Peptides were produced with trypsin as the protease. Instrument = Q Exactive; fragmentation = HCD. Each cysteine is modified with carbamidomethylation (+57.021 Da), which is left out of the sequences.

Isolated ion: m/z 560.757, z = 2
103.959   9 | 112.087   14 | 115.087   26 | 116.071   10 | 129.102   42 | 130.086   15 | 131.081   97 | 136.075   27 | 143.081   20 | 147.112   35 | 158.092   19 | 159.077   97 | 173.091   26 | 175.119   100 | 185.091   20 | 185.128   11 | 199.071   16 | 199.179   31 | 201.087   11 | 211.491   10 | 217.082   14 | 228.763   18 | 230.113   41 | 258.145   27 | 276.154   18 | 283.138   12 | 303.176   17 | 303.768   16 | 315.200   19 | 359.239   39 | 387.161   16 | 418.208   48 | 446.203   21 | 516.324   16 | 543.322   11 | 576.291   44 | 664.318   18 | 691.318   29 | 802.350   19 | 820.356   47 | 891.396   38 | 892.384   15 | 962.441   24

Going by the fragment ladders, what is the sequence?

The precursor has m/z 560.757 and charge 2+, which gives a neutral mass of 1119.499 Da.

y-ion ladder, read starting at the C-terminus, from H2O plus a proton (19.018):
y1 175.119: +156.101 = R
y2 303.176: +128.057 = Q
y4 576.291: +273.115 = perhaps C(+57.02) + L/I, or S + W (order unknown)
y5 691.318: +115.027 = D
y6 820.356: +129.038 = E
y7 891.396: +71.040 = A
y8 962.441: +71.045 = A
From the final y ion to the full peptide (MH+): 158.07 = perhaps A + S, or G + T (order unknown)

We read the b series from the N-terminus, starting from a proton (1.007):
b2 159.077: +158.070 = perhaps A + S, or G + T (order unknown)
b3 230.113: +71.036 = A

Partial sequence: <158.070>AAED<273.115>QR.

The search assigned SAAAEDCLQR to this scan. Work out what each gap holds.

158.070: SA, 158.069 by calculation
273.115: C[+57.0215]L, 273.115 by calculation
Whole peptide: calculated 1119.498 Da, measured 1119.499.

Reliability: confident
Ion assignments: 112.087: R-NH3 immonium | 115.087: internal AA-CO | 131.081: a(2) | 143.081: internal AA | 158.092: y(1)-NH3 | 159.077: b(2) | 173.091: internal AE-CO | 175.119: y(1) | 201.087: internal AE | 230.113: b(3) | 283.138: b(4)-H2O | 303.176: y(2) | 446.203: y(7)^2 | 576.291: y(4) | 691.318: y(5) | 802.350: y(6)-H2O | 820.356: y(6) | 891.396: y(7) | 962.441: y(8)